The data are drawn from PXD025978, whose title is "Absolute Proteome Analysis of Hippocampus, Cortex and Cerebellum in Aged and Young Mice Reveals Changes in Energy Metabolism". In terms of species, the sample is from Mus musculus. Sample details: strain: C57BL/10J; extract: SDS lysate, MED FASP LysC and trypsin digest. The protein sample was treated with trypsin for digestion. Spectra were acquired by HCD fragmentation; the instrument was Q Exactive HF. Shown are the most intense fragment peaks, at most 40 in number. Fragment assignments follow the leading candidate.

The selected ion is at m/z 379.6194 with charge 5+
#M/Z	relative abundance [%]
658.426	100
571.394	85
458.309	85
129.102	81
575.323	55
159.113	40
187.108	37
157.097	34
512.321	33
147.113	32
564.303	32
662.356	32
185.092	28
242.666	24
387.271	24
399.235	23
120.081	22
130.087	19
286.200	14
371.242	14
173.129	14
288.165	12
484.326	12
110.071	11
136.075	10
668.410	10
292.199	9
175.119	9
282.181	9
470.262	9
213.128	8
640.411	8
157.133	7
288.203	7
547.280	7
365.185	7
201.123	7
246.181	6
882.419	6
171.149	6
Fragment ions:
| m/z | ion |
|---|---|
| 147.113 | y1 |
| 246.181 | y2 |
| 470.262 | y7 2+ |
| 564.303 | y9 2+ |
| 399.235 | b3 |
| 512.321 | b4 |
| 668.410 | b6 |
| 129.102 | y1-H2O |
| 130.087 | y1-NH3 |
| 371.242 | a3 |
| 484.326 | a4 |
| 640.411 | a6 |
| 110.071 | imm. H |
Peptide: LREIVGVSTVWRDHVK
P(correct): 90%
Other candidates: none close
Modifications: none | Precursor error: +1.1 ppm | Intensity explained: 29% | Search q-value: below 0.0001 | Protein: Acyl-coenzyme A thioesterase 9, mitochondrial (Acot9, Q9R0X4) | Residues whose order the peaks leave open: L1-E3, V5-G6, S8-T9, V10-H14